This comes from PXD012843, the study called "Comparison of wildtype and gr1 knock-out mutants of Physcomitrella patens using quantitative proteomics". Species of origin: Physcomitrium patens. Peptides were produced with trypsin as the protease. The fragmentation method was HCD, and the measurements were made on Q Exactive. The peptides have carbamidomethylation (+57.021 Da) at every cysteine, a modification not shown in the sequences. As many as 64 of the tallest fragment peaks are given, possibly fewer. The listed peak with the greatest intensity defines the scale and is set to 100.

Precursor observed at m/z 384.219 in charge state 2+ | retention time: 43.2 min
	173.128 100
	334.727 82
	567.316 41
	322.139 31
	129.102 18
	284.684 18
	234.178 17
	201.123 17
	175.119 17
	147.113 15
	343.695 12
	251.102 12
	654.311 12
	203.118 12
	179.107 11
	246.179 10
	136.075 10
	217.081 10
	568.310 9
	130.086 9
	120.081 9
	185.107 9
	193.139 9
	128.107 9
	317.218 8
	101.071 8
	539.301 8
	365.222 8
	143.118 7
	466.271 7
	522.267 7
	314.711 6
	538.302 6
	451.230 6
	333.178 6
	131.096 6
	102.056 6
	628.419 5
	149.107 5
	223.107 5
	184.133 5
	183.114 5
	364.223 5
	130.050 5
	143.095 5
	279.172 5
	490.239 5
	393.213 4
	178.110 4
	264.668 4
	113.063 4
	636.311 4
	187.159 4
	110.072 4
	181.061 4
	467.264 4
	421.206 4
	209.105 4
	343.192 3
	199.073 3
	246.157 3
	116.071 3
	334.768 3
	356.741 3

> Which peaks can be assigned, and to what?
147.113 -> y1 +K; 246.179 -> y2 +V; 317.218 -> y3 +A; 567.316 -> y5 +SY; 201.123 -> b2 +TV; 129.102 -> y1-H2O; 130.086 -> y1-NH3; 183.114 -> b2-H2O; 173.128 -> a2; 322.139 -> internal SYA; 421.206 -> internal VSYA; 136.075 -> imm(Y)

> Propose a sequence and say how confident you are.
TVSYAVK - 0.90

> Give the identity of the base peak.
Peak m/z 173.128 -> a2: the first 2 residues (TV), charge 1+, minus CO.